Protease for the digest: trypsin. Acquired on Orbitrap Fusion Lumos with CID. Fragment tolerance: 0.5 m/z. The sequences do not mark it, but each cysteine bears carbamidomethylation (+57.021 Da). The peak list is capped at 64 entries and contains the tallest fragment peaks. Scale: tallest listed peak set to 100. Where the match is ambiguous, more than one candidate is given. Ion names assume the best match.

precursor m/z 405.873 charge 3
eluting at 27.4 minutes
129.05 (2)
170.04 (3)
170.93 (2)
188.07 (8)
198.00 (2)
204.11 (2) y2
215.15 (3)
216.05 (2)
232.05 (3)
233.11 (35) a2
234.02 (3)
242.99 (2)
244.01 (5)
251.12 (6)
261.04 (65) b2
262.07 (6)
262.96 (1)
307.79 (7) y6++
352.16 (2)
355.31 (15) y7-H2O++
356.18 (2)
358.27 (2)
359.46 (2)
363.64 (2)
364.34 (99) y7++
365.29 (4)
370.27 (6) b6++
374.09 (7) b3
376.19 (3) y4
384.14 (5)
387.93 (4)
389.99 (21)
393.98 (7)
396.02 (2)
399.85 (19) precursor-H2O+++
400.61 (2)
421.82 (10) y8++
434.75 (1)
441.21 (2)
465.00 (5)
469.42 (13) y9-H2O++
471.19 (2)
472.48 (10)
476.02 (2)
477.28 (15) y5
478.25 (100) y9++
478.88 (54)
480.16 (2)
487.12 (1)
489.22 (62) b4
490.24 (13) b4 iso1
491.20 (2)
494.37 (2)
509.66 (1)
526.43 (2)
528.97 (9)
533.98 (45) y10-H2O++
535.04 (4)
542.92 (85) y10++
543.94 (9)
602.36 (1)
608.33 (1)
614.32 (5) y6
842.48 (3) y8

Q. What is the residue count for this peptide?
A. It has 11 residues.

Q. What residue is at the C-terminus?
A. Lysine, written K.

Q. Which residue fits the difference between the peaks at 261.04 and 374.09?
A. Peak-to-peak difference 113.05; matches leucine or isoleucine (L/I), residue mass 113.08.

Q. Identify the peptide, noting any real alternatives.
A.
1. MEIDIHTTAGK (firm)

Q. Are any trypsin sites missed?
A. No, none.

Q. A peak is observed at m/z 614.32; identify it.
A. m/z 614.32 = y6; the last 6 residues (HTTAGK), charge 1+.

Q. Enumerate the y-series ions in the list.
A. y2, y4, y5, y6, y7, y8, y9 and y10.

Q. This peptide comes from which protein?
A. Methylmalonyl-CoA carboxyltransferase (L860_02250, A0A9X5LUY7), residues 1 to 11 (shared; other genes: 1).